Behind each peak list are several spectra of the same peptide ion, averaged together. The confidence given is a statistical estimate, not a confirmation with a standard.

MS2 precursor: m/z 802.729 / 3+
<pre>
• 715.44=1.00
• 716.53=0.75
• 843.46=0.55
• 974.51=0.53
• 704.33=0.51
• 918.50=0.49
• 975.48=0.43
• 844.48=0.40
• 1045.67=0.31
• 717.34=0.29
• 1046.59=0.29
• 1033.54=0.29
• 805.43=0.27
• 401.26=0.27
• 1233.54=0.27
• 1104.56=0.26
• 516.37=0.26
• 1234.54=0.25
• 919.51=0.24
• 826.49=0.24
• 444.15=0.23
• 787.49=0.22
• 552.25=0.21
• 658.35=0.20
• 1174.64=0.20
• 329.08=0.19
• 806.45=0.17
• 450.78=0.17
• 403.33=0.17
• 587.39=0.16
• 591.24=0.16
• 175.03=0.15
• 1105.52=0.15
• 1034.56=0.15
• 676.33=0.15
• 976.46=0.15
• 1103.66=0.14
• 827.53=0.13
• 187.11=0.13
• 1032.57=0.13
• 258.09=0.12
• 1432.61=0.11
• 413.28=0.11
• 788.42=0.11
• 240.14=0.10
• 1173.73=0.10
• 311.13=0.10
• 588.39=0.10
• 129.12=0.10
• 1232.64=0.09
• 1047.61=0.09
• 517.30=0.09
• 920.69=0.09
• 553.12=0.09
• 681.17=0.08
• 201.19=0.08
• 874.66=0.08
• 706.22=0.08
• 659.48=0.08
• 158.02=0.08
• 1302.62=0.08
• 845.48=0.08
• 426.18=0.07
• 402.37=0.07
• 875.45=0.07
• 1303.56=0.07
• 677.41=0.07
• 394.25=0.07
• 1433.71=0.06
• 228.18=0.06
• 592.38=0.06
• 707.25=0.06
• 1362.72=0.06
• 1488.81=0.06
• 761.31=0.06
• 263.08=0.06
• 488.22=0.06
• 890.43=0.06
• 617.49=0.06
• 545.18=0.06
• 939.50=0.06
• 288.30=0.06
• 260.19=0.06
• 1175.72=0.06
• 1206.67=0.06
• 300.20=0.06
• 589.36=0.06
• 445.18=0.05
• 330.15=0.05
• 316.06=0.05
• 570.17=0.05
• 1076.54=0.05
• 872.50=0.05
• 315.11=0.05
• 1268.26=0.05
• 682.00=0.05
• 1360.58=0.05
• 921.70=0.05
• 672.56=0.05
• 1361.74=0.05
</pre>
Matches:
1. RGDDFITLN(+0.98)AEQAMQGAADILR (0.99)
Theoretical neutral mass: 2405.1645 Da | Matched intensity: 59% | Protein match: NADH-quinone oxidoreductase subunit G (nuoG, P33602) | Position in protein: 286-307 | Species: Escherichia coli | Residues whose order the peaks leave open: R1-D3
Peak assignments:
  175.03 y1
  288.30 y2
  401.26 y3
  201.19 y3^2+
  516.37 y4
  587.39 y5
  658.35 y6
  715.44 y7
  843.46 y8
  974.51 y9
  1045.67 y10
  1173.73 y11
  1302.62 y12
  1488.81 y14
  329.08 b3
  444.15 b4
  591.24 b5
  704.33 b6
  805.43 b7
  403.33 b7^2+
  918.50 b8
  1033.54 b9
  1104.56 b10
  1233.54 b11
  617.49 b11^2+
  1432.61 b13
  158.02 y1-NH3
  826.49 y8-NH3
  311.13 b3-H2O
  426.18 b4-H2O
  129.12 a1
  676.33 a6
  1076.54 a10
  402.37 y3 isotope
  445.18 b4 isotope
  592.38 b5 isotope
  659.48 y6 isotope
  806.45 b7 isotope
  827.53 y8-NH3 isotope
  919.51 b8 isotope
  1034.56 b9 isotope
  1105.52 b10 isotope
  1234.54 b11 isotope
  1303.56 y12 isotope
  1433.71 b13 isotope

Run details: The sample was prepared from Escherichia coli. Precursor fragmentation: HCD. Fragment m/z values are accurate only to about 0.5.